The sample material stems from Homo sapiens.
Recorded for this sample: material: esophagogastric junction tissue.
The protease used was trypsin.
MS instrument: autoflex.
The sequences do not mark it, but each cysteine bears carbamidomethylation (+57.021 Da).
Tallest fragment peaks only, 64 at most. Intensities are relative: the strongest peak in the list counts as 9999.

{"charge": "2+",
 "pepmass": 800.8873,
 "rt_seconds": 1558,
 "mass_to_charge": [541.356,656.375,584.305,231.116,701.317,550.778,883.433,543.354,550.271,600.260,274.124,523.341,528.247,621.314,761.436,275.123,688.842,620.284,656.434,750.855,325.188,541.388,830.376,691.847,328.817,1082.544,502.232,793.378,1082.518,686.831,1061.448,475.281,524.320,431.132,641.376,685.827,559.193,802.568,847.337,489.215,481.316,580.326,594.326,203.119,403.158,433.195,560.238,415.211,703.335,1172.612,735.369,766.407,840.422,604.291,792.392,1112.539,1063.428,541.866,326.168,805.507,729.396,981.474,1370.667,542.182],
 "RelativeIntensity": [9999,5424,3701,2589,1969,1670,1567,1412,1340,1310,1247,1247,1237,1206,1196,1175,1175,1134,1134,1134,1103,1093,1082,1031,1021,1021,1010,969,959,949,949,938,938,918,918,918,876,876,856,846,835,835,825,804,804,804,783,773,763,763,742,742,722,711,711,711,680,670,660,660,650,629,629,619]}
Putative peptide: MVEAAGAAEDDPLRR (firm)
Chemical formula: C65H109N21O24S
Calculated monoisotopic mass: 1599.7675 Da
Explained intensity: 42%
Cleavages seen: 8 of 14
From protein: Anion exchange protein 2 (SLC4A2, P04920)
Position in protein: 663-677
Observed mass: 1599.760 Da
Termini: one end was not made by the enzyme
Peak assignments: 203.12 = a2, 231.12 = b2, 326.17 = internal DPL, 502.23 = b5, 523.34 = y4-H2O, 524.32 = y4-NH3, 541.36 = y4, 550.27 = y10++, 621.31 = y12++, 656.38 = y5, 685.83 = y13++, 701.32 = b8, 735.37 = y14++, 830.38 = b9, 883.43 = y7-NH3, 1082.52 = y10-NH3, 1370.67 = y13